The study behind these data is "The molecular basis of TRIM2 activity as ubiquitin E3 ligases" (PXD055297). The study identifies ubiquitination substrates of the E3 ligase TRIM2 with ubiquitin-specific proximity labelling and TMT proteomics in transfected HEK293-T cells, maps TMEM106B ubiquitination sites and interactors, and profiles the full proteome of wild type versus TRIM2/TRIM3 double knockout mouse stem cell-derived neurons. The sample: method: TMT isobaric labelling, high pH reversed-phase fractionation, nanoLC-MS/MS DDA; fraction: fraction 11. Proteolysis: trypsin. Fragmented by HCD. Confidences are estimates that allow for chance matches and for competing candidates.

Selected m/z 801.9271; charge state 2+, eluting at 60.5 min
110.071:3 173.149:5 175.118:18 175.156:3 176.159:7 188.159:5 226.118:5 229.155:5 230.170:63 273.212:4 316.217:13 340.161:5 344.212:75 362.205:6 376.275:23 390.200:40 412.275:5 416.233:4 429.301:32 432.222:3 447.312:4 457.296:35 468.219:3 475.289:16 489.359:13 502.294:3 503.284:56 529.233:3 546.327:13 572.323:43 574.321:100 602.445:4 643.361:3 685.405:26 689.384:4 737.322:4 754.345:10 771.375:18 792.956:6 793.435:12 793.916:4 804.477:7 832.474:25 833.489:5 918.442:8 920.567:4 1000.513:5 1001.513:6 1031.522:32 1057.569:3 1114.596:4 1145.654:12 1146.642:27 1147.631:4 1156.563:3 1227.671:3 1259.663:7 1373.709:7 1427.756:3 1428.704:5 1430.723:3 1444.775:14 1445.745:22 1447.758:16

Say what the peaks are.
175.118 = y1, 432.222 = y3, 771.375 = y6, 918.442 = y7, 1031.522 = y8, 344.212 = b1, 457.296 = b2, 572.323 = b3, 685.405 = b4, 832.474 = b5, 529.233 = y4-NH3, 754.345 = y6-NH3, 316.217 = a1, 429.301 = a2, 804.477 = a5, 340.161 = internal PQN, 468.219 = internal PQNQ, 230.170 = tag ion

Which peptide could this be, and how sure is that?
(+229.16)-NIDLFPQNQER
Estimated confidence: 99%

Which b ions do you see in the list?
b1, b2, b3, b4 and b5.

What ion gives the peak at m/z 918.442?
The peak at m/z 918.442 is y7: the last 7 residues (FPQNQER), charge 1+.

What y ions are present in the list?
y1, y3, y6, y7 and y8.

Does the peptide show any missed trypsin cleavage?
None.